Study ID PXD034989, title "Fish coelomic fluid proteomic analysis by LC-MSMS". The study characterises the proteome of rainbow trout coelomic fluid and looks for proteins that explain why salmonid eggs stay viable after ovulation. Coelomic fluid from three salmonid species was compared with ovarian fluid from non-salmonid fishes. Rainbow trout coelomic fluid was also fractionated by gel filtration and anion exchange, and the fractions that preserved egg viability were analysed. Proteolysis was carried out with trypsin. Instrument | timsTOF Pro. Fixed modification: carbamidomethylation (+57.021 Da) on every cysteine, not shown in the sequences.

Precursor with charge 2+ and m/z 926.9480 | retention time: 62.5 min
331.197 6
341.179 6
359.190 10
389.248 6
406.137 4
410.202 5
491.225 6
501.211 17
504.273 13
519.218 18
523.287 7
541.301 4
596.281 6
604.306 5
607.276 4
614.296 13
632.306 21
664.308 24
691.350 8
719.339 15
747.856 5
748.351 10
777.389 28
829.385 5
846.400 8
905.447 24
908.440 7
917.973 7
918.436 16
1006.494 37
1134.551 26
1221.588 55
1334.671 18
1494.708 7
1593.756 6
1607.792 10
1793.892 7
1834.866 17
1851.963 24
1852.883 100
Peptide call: GSTLCISQTQLCDTLR (firm)
Precursor error: -0.2 ppm
Explained intensity: 81%
Bond coverage: 11 of 15
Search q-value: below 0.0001
Order not shown by the fragments: G1-T3, T14-R16
Ions assigned:
331.197 a4
341.179 b4-18
359.190 b4
389.248 y3
491.225 a5
501.211 b5-18
504.273 y4
519.218 b5
604.306 a6
614.296 b6-18
632.306 b6
664.308 y5
719.339 b7
747.856 y12(2+)
777.389 y6
829.385 b8-18
846.400 y14-17(2+)
905.447 y7
918.436 precursor-17(2+)
1006.494 y8
1134.551 y9
1221.588 y10
1334.671 y11
1494.708 y12
1607.792 y13
1852.883 precursor